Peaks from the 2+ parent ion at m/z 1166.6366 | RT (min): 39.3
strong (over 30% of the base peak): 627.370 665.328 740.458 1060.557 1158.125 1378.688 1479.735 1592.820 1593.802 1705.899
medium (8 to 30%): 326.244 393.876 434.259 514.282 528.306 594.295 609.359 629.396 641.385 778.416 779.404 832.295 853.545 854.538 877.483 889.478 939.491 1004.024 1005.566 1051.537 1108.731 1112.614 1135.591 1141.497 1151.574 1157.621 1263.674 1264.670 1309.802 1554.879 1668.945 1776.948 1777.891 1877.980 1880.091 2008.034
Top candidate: VILETALLTDEEKVIAC[Carbamidomethyl]SLSK
Match confidence: 0.99
Formula: C102H178N24O35S
Calculated monoisotopic mass: 2331.2607 Da
Error: -0.9 ppm
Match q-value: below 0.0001
Protein match: Deoxyribose-phosphate aldolase (deoC, A0A7Y4IIG1)
Position in protein: 176-196
Peaks accounted for:
326.244: b3
434.259: y4
594.295: y5
609.359: b6-H2O
627.370: b6
665.328: y6
740.458: b7
778.416: y7
853.545: b8
877.483: y8
939.491: y17++
1004.024: y18++
1005.566: y9
1051.537: y19-H2O++
1060.557: y19++
1157.621: prec-H2O++
1158.125: prec-NH3++
1263.674: y11
1264.670: y11 isotope
1378.688: y12
1479.735: y13
1554.879: b14
1592.820: y14
1705.899: y15
1776.948: y16
1877.980: y17

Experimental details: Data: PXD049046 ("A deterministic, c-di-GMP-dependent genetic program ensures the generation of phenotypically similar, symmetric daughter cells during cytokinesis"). The sample analysed here came from Myxococcus xanthus. Conditions of this sample: material: cells; treatment: biotin 100 µM and cephalexin 35 µg/ml; time: 4 h; medium: 1% CTT liquid medium; extract: streptavidin enrichment of biotinylated proteins, on-bead tryptic digest. The proteins underwent trypsin digestion. Setup: Orbitrap Exploris 480, HCD.